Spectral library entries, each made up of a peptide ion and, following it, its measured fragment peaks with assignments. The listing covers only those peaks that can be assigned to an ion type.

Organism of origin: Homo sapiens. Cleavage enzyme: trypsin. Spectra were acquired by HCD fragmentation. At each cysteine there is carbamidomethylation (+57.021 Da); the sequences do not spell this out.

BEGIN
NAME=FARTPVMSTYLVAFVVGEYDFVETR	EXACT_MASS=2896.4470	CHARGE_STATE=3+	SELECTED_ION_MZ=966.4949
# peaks
1) 120.0813=8 "imm(F)"
2) 136.0762=6 "imm(Y)"
3) 169.1338=3 "int(PV-CO)"
4) 175.1194=10 "y1"
5) 197.1289=5 "int(PV)"
6) 219.1137=4 "b2"
7) 219.1495=3 "int(FV-CO)"
8) 247.1441=4 "int(FV)"
9) 276.1673=39 "y2"
10) 298.1760=4 "int(TPV)"
11) 318.1819=6 "int(VAF)"
12) 328.1698=4 "int(PVM)"
13) 375.2141=5 "b3"
14) 387.2004=4 "y3-H2O"
15) 405.2102=48 "y3"
16) 417.2507=3 "int(VAFV)"
17) 429.2158=4 "int(TPVM)"
18) 476.2615=4 "b4"
19) 504.2794=22 "y4"
20) 568.7831=4 "b10-H2O²⁺"
21) 577.7871=5 "b10²⁺"
22) 625.3242=4 "b11-H2O²⁺"
23) 634.3314=11 "b11²⁺"
24) 651.3477=28 "y5"
25) 672.3863=7 "b6"
26) 674.8594=4 "b12-H2O²⁺"
27) 683.8644=14 "b12²⁺"
28) 710.3792=7 "b13-H2O²⁺"
29) 719.3833=22 "b13²⁺"
30) 766.3743=26 "y6"
31) 783.9138=6 "b14-H2O²⁺"
32) 784.4111=7 "b14-NH3²⁺"
33) 792.9185=13 "b14²⁺"
34) 793.4196=16 "b14²⁺+i"
35) 803.4275=6 "b7"
36) 833.4464=4 "b15-H2O²⁺"
37) 842.4490=10 "b15²⁺"
38) 929.4385=34 "y7"
39) 1058.4813=32 "y8"
40) 1097.4902=7 "y9-H2O"
41) 1115.5034=100 "y9"
42) 1154.5685=5 "b10"
43) 1214.5725=35 "y10"
44) 1267.6565=4 "b11"
45) 1313.6409=8 "y11"
46) 1366.7222=5 "b12"
47) 1367.7240=6 "b12+i"
48) 1437.7537=4 "b13"
49) 1460.7107=5 "y12"
END
Confidence: high, 99%

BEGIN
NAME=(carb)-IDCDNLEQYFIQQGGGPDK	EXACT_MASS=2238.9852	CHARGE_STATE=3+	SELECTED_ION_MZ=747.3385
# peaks
1) 101.0713=9 "imm(Q)"
2) 102.0553=23 "imm(E)"
3) 120.0809=64 "imm(F)"
4) 129.1023=100 "a1"
5) 130.0862=5 "y1-NH3"
6) 133.0429=4 "imm(C(cam))"
7) 136.0756=47 "imm(Y)"
8) 147.1129=12 "y1"
9) 157.0970=30 "b1"
10) 213.0869=10 "int(PD)"
11) 215.1388=4 "int(LE-CO)"
12) 228.1344=9 "int(NL)"
13) 230.0769=13 "int(DN)"
14) 242.1494=4 "int(IQ)"
15) 243.1334=5 "int(LE)"
16) 272.1240=8 "b2"
17) 276.0644=13 "int(DC)"
18) 343.1611=10 "int(DNL)"
19) 359.1915=14 "y3"
20) 390.1072=4 "int(CDN)"
21) 391.0913=10 "int(DCD)"
22) 416.2129=12 "y4"
23) 473.2351=11 "y5"
24) 505.1350=9 "int(DCDN)"
25) 530.2570=43 "y6"
26) 640.3062=5 "y7-H2O"
27) 641.2883=23 "y7-NH3"
28) 658.3127=17 "y7"
29) 768.3649=10 "y8-H2O"
30) 769.3464=34 "y8-NH3"
31) 774.3078=9 "b6"
32) 786.3756=22 "y8"
33) 899.4581=32 "y9"
34) 1046.5266=28 "y10"
35) 1209.5858=17 "y11"
END
Confidence: high, 99%